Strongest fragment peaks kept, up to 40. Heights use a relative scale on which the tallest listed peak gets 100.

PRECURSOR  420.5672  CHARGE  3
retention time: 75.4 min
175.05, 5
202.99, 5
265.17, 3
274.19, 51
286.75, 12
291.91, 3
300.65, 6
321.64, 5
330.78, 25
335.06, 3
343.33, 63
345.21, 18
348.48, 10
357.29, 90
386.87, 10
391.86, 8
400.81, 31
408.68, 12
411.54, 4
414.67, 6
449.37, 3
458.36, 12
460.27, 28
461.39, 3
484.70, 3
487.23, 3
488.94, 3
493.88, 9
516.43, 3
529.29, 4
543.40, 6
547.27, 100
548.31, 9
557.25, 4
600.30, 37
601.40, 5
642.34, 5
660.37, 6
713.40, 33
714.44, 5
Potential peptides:
1. SRWGLISDAVR - near certain, 99%
PTMs: none; Elemental formula: C55H90N18O16; Mass error: +1.2 ppm; Explained intensity: 77%; Backbone bonds with an ion: 7 of 10; Order not fixed by the main ion series: S1-G4
Labelled peaks: y1 175.05, y2 274.19, b5(2+) 300.65, y6(2+) 330.78, y3 345.21, b6-H2O(2+) 348.48, b6(2+) 357.29, b7(2+) 400.81, b8(2+) 458.36, y4 460.27, y4 13C 461.39, b4 487.23, b9(2+) 493.88, y5-H2O 529.29, b10(2+) 543.40, y5 547.27, y5 13C 548.31, b5 600.30, b5 13C 601.40, y6-H2O 642.34, y6 660.37, b6 713.40, b6 13C 714.44

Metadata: enzyme=trypsin. The fragmentation method was CID, and the measurements were made on LTQ Orbitrap. Fragments were measured at unit resolution, so match them within 0.5 m/z.